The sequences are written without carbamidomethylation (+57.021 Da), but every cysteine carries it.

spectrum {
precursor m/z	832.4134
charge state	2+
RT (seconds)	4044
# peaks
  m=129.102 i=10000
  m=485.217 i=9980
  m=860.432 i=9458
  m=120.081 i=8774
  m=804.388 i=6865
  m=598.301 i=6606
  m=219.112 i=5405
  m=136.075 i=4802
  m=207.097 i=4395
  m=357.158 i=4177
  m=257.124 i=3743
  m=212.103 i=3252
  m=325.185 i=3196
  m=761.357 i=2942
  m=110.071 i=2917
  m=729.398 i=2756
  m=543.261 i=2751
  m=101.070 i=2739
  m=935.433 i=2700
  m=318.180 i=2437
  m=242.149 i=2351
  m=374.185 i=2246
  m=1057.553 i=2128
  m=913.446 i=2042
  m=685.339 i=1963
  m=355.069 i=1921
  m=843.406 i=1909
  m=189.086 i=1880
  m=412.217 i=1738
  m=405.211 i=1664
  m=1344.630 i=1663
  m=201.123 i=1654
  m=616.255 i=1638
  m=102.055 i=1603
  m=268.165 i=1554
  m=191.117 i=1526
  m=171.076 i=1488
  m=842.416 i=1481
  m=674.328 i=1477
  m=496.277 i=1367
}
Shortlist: {"FAVSPNLMPMQQIST": 0.99}
PTMs: none; Chemical formula: C73H118N18O22S2; Calculated mass: 1662.8109 Da; Matched intensity: 69%; Observed mass: 1662.812 Da; Order not shown by the fragments: F1-A2, P5-L7, P9-Q12, S14-T15
Identified fragments: 101.070 immonium Q, 102.055 y1-H2O, 120.081 immonium F, 189.086 y2-H2O, 191.117 a2, 201.123 internal IS, 207.097 y2, 212.103 internal PN, 219.112 b2, 242.149 internal QI, 257.124 internal QQ, 318.180 b3, 325.185 internal PNL, 357.158 internal PMQ, 405.211 b4, 412.217 internal SPNL, 485.217 internal PMQQ, 598.301 b6-H2O, 729.398 b7, 804.388 y7, 842.416 b8-H2O, 843.406 b8-NH3, 860.432 b8, 935.433 y8, 1344.630 b12

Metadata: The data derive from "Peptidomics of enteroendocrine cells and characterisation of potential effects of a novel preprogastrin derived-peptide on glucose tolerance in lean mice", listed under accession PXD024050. Species of origin: Mus musculus. Peptides analyzed as is, no protease digest. Mass spectrometer used: Q Exactive.